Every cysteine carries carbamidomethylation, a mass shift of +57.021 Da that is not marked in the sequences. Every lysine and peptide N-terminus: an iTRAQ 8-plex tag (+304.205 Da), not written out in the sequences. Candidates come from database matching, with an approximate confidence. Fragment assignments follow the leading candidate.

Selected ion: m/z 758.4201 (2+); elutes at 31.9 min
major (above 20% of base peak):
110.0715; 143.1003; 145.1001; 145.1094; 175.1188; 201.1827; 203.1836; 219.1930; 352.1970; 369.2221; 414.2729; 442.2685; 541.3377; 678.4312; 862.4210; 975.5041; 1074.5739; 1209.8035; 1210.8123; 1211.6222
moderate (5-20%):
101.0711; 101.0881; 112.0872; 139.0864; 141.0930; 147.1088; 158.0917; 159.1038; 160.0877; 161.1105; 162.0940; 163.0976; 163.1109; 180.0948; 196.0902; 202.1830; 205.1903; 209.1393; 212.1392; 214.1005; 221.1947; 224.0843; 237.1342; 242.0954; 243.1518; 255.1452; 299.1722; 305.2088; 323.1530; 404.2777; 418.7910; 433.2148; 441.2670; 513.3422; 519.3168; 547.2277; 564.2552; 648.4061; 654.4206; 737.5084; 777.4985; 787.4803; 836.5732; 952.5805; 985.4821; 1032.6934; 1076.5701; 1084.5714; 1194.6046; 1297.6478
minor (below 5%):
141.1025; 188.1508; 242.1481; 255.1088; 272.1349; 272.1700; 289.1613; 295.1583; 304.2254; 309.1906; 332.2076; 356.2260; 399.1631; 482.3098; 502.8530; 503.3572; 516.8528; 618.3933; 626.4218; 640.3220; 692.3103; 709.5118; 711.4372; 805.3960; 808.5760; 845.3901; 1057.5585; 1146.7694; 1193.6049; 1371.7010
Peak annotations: 101.0711 = imm Q; 110.0715 = imm H; 112.0872 = imm R-NH3; 158.0917 = y1-NH3; 175.1188 = y1; 272.1349 = y2-NH3; 289.1613 = y2; 299.1722 = internal-GLQ; 414.2729 = a1; 433.2148 = y4; 442.2685 = b1; 513.3422 = a2; 541.3377 = b2; 547.2277 = y5-NH3; 564.2552 = y5; 626.4218 = a3; 654.4206 = b3; 692.3103 = y6; 711.4372 = b4; 805.3960 = y7; 845.3901 = y8-NH3; 862.4210 = y8; 952.5805 = b6; 975.5041 = y9; 1057.5585 = y10-NH3; 1074.5739 = y10
Possible peptides:
1) HVIGLQMGSNR, probability 99%
PTMs: only the fixed ones; Formula: C57[13C]7H110N21[15N]O18S; Intensity explained: 35%; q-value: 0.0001; Residues whose order the peaks leave open: G8-S9
Another precursor seems to contribute: KVPVIPPR (2+), giving 272.1700 = y2; 369.2221 = y3; 482.3098 = y4; 678.4312 = y6; 777.4985 = y7; 1032.6934 = b4

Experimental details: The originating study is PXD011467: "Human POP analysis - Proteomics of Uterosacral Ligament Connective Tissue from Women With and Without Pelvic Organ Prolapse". Taxon: Homo sapiens. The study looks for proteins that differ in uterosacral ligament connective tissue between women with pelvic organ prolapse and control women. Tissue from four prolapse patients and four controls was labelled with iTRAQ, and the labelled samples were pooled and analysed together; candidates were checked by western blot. The sample: material: uterosacral ligament connective tissue. Enzyme used for proteolysis: trypsin. What were the spectra measured on? Q Exactive.